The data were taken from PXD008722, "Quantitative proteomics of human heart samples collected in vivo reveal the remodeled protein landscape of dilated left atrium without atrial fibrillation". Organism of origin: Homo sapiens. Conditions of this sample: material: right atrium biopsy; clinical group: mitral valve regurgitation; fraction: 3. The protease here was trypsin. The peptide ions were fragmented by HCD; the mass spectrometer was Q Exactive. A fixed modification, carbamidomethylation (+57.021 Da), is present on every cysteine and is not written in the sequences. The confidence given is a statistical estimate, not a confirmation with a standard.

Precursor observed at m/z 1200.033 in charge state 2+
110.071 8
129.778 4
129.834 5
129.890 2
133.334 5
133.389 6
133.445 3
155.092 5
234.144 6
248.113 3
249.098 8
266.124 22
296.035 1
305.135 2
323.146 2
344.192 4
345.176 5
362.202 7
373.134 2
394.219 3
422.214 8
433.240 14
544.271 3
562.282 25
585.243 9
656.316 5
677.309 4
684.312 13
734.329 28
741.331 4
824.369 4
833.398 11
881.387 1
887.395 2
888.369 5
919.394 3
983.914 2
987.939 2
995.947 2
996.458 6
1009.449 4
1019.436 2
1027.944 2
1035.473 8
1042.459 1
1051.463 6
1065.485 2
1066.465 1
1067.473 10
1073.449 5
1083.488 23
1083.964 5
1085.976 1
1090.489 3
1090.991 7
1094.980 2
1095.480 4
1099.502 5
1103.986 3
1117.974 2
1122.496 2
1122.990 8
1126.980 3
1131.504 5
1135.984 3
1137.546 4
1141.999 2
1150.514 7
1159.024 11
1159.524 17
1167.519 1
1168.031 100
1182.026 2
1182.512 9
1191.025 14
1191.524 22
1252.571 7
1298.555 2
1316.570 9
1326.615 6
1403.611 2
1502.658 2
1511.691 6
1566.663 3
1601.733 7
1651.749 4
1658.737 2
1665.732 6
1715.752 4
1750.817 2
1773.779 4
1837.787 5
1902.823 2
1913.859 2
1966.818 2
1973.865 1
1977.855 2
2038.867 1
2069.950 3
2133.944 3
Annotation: 234.144 (y(2) +SK), 362.202 (y(3) +Q), 433.240 (y(4) +A), 562.282 (y(5) +E), 677.309 (y(6) +D), 734.329 (y(7) +G), 833.398 (y(8) +V), 996.458 (y(9) +Y), 1083.488 (y(10) +S), 1326.615 (y(12) +KD), 1511.691 (y(14) +GQ), 1658.737 (y(15) +M[Oxidation]), 1715.752 (y(16) +G), 1977.855 (y(18) +M[Dioxidation]V), 2133.944 (y(20) +GV), 1067.473 (y(20) 2+), 1131.504 (y(21) 2+ +Q), 266.124 (b(2) +HQ), 323.146 (b(3) +G), 422.214 (b(4) +V), 585.243 (b(5) +M[Dioxidation]), 684.312 (b(6) +V), 741.331 (b(7) +G), 888.369 (b(8) +M[Oxidation]), 1073.449 (b(10) +GQ), 1316.570 (b(12) +KD), 1403.611 (b(13) +S), 1566.663 (b(14) +Y), 1665.732 (b(15) +V), 1837.787 (b(17) +GD), 919.394 (b(17) 2+), 1966.818 (b(18) +E), 983.914 (b(18) 2+), 1019.436 (b(19) 2+ +A), 1126.980 (b(21) 2+ +QS), 344.192 (y(3)-H2O), 345.176 (y(3)-NH3), 544.271 (y(5)-H2O), 1065.485 (y(10)-H2O), 1066.465 (y(10)-NH3), 1651.749 (y(16)-CH4SO), 1750.817 (y(17)-CH4SO), 1913.859 (y(18)-CH4SO), 2069.950 (y(20)-CH4SO), 1035.473 (y(20)-CH4SO 2+), 1099.502 (y(21)-CH4SO 2+), 1122.496 (y(21)-H2O 2+), 1122.990 (y(21)-NH3 2+), 248.113 (b(2)-H2O), 249.098 (b(2)-NH3), 305.135 (b(3)-H2O), 881.387 (b(9)-CH4SO), 1009.449 (b(10)-CH4SO), 1137.546 (b(11)-CH4SO), 1252.571 (b(12)-CH4SO), 1298.555 (b(12)-H2O), 1502.658 (b(14)-CH4SO), 1601.733 (b(15)-CH4SO), 824.369 (b(15)-H2O 2+), 1773.779 (b(17)-CH4SO), 1902.823 (b(18)-CH4SO), 1973.865 (b(19)-CH4SO), 1117.974 (b(21)-H2O 2+), 394.219 (a(4)), 656.316 (a(6)), 1168.031 (prec-CH4SO 2+), 1191.025 (prec-H2O 2+), 1191.524 (prec-NH3 2+), 373.134 (int. GDEA), 110.071 (imm. H)
Best hit: HQGVM[Dioxidation]VGM[Oxidation]GQKDSYVGDEAQSK
Confidence: strong, 90%
Modifications: dioxidation on M5 and oxidation on M8
Backbone bonds with an ion: 19 of 21
Measured neutral mass: 2398.051 Da